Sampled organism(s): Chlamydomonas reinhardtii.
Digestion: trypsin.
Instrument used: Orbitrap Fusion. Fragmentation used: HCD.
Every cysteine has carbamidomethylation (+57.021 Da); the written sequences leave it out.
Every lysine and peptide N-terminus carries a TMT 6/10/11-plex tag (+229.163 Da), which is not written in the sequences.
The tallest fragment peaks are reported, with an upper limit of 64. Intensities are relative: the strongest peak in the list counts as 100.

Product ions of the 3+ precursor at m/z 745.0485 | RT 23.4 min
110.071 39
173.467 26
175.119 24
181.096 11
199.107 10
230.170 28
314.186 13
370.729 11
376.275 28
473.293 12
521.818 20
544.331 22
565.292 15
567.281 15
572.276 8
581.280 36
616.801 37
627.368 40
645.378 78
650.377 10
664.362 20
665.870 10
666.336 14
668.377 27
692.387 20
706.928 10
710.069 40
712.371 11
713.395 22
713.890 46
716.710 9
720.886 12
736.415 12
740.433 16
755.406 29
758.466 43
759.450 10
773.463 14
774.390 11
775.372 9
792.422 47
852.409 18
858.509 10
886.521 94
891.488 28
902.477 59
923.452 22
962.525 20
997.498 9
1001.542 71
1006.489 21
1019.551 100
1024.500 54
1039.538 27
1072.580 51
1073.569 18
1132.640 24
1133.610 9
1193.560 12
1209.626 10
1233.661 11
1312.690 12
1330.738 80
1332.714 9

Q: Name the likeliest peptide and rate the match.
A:
* EVYACATHAVFSPPAVER (near certain, 99%)

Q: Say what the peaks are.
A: H immonium 110.071 | y1+ 175.119 | whole tag 230.170 | b8-H2O++ 572.276 | b8++ 581.280 | b9++ 616.801 | b10++ 666.336 | y6+ 668.377 | b4+ 692.387 | y7+ 755.406 | b12-H2O++ 774.390 | b5+ 852.409 | y8+ 902.477 | b6+ 923.452 | y9+ 1001.542 | b7-H2O+ 1006.489 | b7+ 1024.500 | y10+ 1072.580 | y11+ 1209.626

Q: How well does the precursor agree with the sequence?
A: The m/z calculates to 745.0473, so the error is +1.6 ppm.

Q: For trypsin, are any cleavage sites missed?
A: It has none.

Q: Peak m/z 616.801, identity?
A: At m/z 616.801: b9++, corresponding to the first 9 residues (EVYACATHA), charge 2+.